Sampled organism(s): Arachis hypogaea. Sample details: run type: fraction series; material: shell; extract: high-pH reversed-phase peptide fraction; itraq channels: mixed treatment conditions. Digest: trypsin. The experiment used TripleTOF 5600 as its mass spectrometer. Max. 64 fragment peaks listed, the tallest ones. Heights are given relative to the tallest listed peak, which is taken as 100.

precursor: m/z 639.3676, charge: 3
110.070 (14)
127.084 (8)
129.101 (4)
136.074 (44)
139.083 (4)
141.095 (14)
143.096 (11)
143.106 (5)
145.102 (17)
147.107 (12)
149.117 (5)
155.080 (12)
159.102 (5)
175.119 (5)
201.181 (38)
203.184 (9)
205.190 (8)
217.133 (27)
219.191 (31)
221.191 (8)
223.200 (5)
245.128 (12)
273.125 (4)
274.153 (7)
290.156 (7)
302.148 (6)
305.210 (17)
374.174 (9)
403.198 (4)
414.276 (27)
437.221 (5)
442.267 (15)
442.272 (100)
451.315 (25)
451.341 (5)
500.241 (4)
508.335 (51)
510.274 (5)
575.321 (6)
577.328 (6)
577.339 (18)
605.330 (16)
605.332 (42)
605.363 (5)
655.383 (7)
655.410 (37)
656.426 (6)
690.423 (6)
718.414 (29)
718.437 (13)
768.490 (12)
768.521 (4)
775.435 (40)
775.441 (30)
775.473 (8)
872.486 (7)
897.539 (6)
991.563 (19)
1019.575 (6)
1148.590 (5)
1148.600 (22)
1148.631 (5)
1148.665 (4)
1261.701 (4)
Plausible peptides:
* [iTRAQ8plex]-HYLGPFELFGK[iTRAQ8plex] [near certain, 99%]
Modifications: an iTRAQ 8-plex tag on the N-terminus and an iTRAQ 8-plex tag on K11
Theoretical neutral mass: 1915.0817 Da
Bonds covered: 10 of 10
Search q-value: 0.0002
Order not fixed by the main ion series: none
Ions assigned: 451.32 y1 +K[iTRAQ8plex], 508.34 y2 +G, 655.41 y3 +F, 768.49 y4 +L, 897.54 y5 +E, 442.27 b1 +[iTRAQ8plex]-H, 605.33 b2 +Y, 718.41 b3 +L, 775.44 b4 +G, 872.49 b5 +P, 1019.58 b6 +F, 1148.60 b7 +E, 1261.70 b8 +L, 414.28 a1, 577.34 a2, 690.42 a3, 991.56 a6, 155.08 internal-GP, 217.13 internal-PF-CO, 245.13 internal-PF, 302.15 internal-GPF, 110.07 imm H, 136.07 imm Y, 305.21 tag ion